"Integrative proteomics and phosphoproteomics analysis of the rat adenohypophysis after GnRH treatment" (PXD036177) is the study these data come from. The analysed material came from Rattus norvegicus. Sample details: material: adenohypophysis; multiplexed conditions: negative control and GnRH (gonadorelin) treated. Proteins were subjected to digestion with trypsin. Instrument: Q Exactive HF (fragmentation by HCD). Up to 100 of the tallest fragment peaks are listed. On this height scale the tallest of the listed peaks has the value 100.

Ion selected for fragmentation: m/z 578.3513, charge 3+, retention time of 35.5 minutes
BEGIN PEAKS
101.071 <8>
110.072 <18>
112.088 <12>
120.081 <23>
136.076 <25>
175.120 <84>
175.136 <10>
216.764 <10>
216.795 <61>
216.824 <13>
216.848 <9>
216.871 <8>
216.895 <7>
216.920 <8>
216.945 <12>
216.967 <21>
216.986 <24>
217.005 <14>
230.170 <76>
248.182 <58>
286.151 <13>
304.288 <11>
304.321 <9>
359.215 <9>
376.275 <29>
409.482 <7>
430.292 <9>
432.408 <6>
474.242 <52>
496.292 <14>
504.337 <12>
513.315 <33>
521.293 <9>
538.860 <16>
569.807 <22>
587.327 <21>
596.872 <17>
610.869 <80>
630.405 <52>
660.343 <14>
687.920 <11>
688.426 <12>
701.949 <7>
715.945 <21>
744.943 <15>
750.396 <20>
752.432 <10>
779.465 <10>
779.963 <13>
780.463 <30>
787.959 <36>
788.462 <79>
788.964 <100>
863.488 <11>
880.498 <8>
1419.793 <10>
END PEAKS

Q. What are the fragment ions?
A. 101.071 immonium Q | 112.088 immonium R-17 | 136.076 immonium Y | 175.120 y1 | 230.170 tag ion | 286.151 y2-17 | 359.215 b1 | 474.242 b2 | 496.292 y4-17 | 513.315 y4 | 587.327 b3 | 610.869 b6^2+ | 630.405 y8^2+ | 687.920 y9^2+ | 688.426 y9^2+ iso1 | 715.945 b8^2+ | 750.396 b4 | 779.963 b9^2+ | 863.488 b5

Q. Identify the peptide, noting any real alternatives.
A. (tmt)-EDLYLK(tmt)PIQR [99%]

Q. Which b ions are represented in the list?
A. b1, b2, b3, b4, b5, b6, b8 and b9.

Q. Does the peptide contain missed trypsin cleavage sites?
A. Count: 0.

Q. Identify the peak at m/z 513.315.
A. The ion at m/z 513.315 is y4, corresponding to the last 4 residues (PIQR), charge 1+.